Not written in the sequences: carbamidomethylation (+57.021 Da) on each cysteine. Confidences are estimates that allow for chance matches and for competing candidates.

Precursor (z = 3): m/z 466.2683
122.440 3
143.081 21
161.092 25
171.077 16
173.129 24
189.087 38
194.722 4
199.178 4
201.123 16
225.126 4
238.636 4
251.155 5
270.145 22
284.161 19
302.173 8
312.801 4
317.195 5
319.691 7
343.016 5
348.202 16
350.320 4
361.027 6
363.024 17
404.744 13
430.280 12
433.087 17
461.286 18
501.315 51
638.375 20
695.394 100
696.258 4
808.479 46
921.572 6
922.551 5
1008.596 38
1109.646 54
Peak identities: 317.195 = y3; 430.280 = y4; 501.315 = y5; 638.375 = y6; 319.691 = y6++; 695.394 = y7; 348.202 = y7++; 808.479 = y8; 404.744 = y8++; 921.572 = y9; 461.286 = y9++; 1008.596 = y10; 1109.646 = y11; 189.087 = b2; 171.077 = b2-H2O; 270.145 = b3-H2O; 161.092 = a2; 143.081 = int. AA; 173.129 = int. TV-CO; 201.123 = int. TV; 284.161 = int. TVT-H2O; 302.173 = int. TVT
Shortlist:
  STVTSLLGHALAAR, probability 0.99
Modified residues: none; Bonds covered: 10 of 13; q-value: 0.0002; Protein: Cytosolic Fe-S cluster assembly factor NUBP1 homolog (LOC113498104, A0A7E5VZS9); Measured neutral mass: 1395.783 Da

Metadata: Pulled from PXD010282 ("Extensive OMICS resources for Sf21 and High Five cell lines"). Species in the dataset: Spodoptera frugiperda and Trichoplusia ni. The sample: strain: High Five; material: cells; extract: tryptic peptides, high pH reversed-phase prefractionated; method: MaxQuant Andromeda peak list, HCD FTMS. Proteins were digested with trypsin. Where isotope peaks gave a fragment's charge, it was converted to its singly charged m/z.